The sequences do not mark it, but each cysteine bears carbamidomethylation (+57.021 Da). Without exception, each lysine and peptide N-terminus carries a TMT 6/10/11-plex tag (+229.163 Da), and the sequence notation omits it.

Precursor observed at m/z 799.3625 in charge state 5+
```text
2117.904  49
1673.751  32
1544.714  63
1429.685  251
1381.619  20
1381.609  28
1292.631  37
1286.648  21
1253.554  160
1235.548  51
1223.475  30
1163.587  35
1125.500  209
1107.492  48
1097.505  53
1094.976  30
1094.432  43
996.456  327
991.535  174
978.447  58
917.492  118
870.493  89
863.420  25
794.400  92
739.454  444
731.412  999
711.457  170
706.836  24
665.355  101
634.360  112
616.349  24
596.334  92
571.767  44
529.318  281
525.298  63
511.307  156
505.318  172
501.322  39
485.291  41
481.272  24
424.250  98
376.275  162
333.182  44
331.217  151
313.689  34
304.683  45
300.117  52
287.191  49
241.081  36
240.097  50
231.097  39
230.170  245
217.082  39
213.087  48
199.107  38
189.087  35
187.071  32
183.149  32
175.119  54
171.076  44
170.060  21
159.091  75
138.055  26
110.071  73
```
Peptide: TPTPLMANDSTETSEAGEEEEDHEGDSENKER
Assignment confidence: 0.90
Modified residues: only the fixed ones | Calculated monoisotopic mass: 3991.7755 Da | Mass error: +0.2 ppm | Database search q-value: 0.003 | Organism: Homo sapiens | Precursor neutral mass: 3991.776 Da | Order not fixed by the main ion series: P2-T3, P4-L5, A7-E15, G17-E20, G25-D26, S27-E31
Peak assignments: 110.071 -> immonium H | 175.119 -> y1 | 230.170 -> tag ion | 331.217 -> b1 | 501.322 -> a3 | 511.307 -> b3-H2O | 529.318 -> b3 | 706.836 -> y10-NH3++ | 711.457 -> a5 | 739.454 -> b5 | 870.493 -> b6 | 991.535 -> y6 | 1094.976 -> y17++ | 1163.587 -> y8 | 1292.631 -> y9 | 1429.685 -> y10 | 1544.714 -> y11 | 1673.751 -> y12 | 2117.904 -> y16

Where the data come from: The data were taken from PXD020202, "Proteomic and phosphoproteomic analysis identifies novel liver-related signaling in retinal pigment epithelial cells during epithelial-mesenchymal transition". Origin (species): Homo sapiens. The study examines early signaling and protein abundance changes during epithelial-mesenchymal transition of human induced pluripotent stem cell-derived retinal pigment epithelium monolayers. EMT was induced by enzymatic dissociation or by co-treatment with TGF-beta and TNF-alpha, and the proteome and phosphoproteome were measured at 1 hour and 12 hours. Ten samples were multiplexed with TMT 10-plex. Sample details: strain: hiPSC-derived retinal pigment epithelium (from IMR-90 fibroblast iPSCs); material: cells. The enzyme used for digestion was trypsin. The instrument in this experiment was Q Exactive. The software merged each recognised isotope cluster into one peak at charge 1.